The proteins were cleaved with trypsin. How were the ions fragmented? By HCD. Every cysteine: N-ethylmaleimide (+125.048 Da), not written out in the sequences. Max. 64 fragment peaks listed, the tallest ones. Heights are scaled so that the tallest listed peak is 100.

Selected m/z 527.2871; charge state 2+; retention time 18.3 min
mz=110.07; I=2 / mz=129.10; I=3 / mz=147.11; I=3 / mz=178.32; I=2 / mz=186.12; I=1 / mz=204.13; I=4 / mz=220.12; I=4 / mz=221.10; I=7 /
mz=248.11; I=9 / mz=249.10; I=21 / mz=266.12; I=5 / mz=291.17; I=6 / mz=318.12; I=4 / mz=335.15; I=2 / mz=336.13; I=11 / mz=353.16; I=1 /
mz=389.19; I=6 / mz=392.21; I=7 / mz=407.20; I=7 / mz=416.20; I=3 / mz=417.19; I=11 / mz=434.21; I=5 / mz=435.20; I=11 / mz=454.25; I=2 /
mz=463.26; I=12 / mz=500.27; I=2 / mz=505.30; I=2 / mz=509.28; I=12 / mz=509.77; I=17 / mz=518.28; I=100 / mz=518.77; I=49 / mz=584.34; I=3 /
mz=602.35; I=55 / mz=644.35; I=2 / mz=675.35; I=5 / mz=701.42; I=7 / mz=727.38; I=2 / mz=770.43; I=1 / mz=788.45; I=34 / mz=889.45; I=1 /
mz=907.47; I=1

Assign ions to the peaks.
147.11: y1 +K, 204.13: y2 +G, 291.17: y3 +S, 392.21: y4 +T, 505.30: y5 +L, 602.35: y6 +P, 701.42: y7 +V, 788.45: y8 +S, 463.26: y9²⁺ +H, 266.12: b2 +QH, 353.16: b3 +S, 907.47: b9, 129.10: y1-H2O, 186.12: y2-H2O, 584.34: y6-H2O, 454.25: y9-H2O²⁺, 248.11: b2-H2O, 249.10: b2-NH3, 335.15: b3-H2O, 336.13: b3-NH3, 434.21: b4-H2O, 435.20: b4-NH3, 644.35: b6-H2O, 889.45: b9-H2O, 518.28: p-H2O²⁺, 518.77: p-NH3²⁺, 110.07: H immonium

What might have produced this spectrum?
QHSVPLTSGK
Match confidence: confident
Not ruled out: none in contention

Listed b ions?
b2, b3 and b9.

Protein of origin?
Nucleoporin Pom152 (Rt10032_c02g0771, A0A511KBG3, Rhodotorula toruloides), residues 1188 to 1197 (not unique: other genes encoding it, 2).

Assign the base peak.
The annotation at m/z 518.28 is p-H2O²⁺, which stands for the whole peptide after loss of water.

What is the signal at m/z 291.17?
m/z 291.17 is assigned as y3, that is, the last 3 residues (SGK), charge 1+.